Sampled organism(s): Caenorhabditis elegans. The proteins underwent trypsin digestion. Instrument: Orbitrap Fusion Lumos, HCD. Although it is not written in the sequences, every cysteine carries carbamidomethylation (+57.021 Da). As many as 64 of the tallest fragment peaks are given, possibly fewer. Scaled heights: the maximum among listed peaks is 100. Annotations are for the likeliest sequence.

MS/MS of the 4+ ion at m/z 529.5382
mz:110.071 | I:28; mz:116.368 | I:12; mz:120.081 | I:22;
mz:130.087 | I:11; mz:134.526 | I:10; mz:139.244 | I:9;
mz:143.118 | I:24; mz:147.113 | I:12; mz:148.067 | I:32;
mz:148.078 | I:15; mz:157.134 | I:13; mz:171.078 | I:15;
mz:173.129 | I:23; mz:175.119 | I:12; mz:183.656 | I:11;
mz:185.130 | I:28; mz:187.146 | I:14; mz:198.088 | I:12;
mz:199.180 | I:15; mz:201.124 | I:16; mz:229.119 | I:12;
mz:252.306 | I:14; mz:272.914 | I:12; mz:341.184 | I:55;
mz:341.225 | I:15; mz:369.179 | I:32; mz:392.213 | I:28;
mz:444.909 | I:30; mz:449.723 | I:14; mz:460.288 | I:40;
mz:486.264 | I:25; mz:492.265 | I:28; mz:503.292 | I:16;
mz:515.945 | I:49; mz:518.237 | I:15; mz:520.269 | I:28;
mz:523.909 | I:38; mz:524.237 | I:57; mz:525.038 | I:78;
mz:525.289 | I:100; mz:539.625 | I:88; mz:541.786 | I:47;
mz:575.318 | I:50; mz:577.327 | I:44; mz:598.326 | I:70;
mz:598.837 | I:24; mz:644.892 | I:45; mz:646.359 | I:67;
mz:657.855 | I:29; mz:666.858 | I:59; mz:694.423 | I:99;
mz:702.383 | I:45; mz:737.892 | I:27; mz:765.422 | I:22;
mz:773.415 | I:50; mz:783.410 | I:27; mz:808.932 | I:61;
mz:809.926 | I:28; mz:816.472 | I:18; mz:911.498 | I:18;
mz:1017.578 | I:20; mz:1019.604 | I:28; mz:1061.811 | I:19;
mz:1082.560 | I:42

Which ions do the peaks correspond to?
| m/z | ion |
|---|---|
| 175.119 | y(1) |
| 460.288 | y(4) |
| 575.318 | y(5) |
| 646.359 | y(6) |
| 783.410 | y(7) |
| 392.213 | y(7)++ |
| 449.723 | y(8)++ |
| 1082.560 | y(10) |
| 541.786 | y(10)++ |
| 598.326 | y(11)++ |
| 444.909 | y(12)+++ |
| 702.383 | y(13)++ |
| 737.892 | y(14)++ |
| 492.265 | y(14)+++ |
| 773.415 | y(15)++ |
| 515.945 | y(15)+++ |
| 808.932 | y(16)++ |
| 539.625 | y(16)+++ |
| 577.327 | y(17)+++ |
| 666.858 | b(14)++ |
| 198.088 | b(2)-H2O |
| 369.179 | b(4)-NH3 |
| 765.422 | b(9)-H2O |
| 657.855 | b(14)-H2O++ |
| 525.038 | p-H2O++++ |
| 525.289 | p-NH3++++ |
| 157.134 | int(LA-CO) |
| 185.130 | int(LA) |
| 201.124 | int(LD-CO) |
| 229.119 | int(LD) |
| 110.071 | immonium H |

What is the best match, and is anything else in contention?
QSGILAAAAHIALDHADATIR
P(correct): 99%

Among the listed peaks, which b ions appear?
b14.

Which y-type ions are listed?
y1, y4, y5, y6, y7, y8, y10, y11, y12, y13, y14, y15, y16 and y17.

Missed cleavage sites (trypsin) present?
None present.